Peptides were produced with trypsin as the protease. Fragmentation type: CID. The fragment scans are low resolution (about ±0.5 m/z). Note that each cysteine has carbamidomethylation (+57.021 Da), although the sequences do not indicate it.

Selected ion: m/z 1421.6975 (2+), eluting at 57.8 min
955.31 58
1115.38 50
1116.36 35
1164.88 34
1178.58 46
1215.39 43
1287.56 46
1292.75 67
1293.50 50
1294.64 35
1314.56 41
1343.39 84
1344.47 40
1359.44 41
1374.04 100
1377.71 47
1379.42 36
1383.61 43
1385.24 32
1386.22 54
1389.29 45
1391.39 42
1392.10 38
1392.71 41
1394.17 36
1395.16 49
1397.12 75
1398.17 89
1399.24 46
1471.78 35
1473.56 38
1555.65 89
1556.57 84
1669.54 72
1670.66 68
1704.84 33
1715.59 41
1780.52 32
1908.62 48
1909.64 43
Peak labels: y14 at 1555.65; y12 at 1343.39; y14+i at 1556.57; y15 at 1669.54; y15+i at 1670.66; y9 at 955.31; y10 at 1115.38; b11 at 1287.56; y23(2+) at 1314.56; y12+i at 1344.47; y10+i at 1116.36
Proposed sequence: TLQALQYVQQNPDEVCPAGWKPGDK
Assignment confidence: 90%
PTMs: only the fixed ones; Calculated monoisotopic mass: 2841.3756 Da; Error: +1.7 ppm; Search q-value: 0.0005; Measured neutral mass: 2841.380 Da